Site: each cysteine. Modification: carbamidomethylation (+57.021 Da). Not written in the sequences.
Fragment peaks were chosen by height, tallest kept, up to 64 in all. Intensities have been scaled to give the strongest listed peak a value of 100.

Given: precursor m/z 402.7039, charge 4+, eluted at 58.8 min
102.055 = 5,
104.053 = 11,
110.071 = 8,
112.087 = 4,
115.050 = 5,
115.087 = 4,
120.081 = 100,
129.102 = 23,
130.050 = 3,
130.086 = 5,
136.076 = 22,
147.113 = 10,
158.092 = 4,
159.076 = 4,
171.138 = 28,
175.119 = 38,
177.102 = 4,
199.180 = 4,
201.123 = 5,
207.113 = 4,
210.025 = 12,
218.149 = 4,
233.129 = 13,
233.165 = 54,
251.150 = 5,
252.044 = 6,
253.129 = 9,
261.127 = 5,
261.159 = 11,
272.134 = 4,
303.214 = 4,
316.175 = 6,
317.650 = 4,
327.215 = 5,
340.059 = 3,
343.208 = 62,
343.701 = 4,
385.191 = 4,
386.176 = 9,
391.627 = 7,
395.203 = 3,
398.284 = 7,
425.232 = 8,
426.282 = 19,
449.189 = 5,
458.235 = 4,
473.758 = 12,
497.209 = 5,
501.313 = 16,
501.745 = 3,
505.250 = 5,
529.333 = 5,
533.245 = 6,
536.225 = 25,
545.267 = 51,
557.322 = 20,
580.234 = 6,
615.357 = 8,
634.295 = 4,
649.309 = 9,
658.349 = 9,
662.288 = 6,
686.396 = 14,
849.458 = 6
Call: GGN(deam)RFEPYANPTKR (99%)
Modified residues: deamidation on N3; Formula: C70H106N22O22; Monoisotopic mass: 1606.7852 Da; Share of listed intensity explained: 37%; Backbone bonds with an ion: 10 of 13; Protein: Heterogeneous nuclear ribonucleoprotein M (HNRNPM, P52272); Residues: 57-70
What each peak is: y1 175.119, y2 303.214, y4 501.313, y5 615.357, y6 686.396, y6 2+ 343.701, y7 849.458, y7 2+ 425.232, y8 2+ 473.758, y8 3+ 316.175, b2 115.050, b4 386.176, b5 533.245, b6 662.288, y1-NH3 158.092, a5 505.250, a6 634.295, imm(E) 102.055, imm(R-NH3) 112.087, imm(F) 120.081, imm(Y) 136.076
Likely also present: RAVVMISCNR/3 at m/z 402.55, with b3 327.215, b4 426.282, y3 449.189, y4 536.225, b5 557.322, y5 649.309

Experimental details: The sample under study is from Homo sapiens. Conditions of this sample: strain: primary erythroid progenitor (CFU-E) cells; material: whole cell lysate; clinical group: healthy donor; treatment: unstimulated, growth factor deprived; method: label-free LC-MS/MS, Q Exactive. Protein cleavage by trypsin. MS2 fragmentation method: HCD.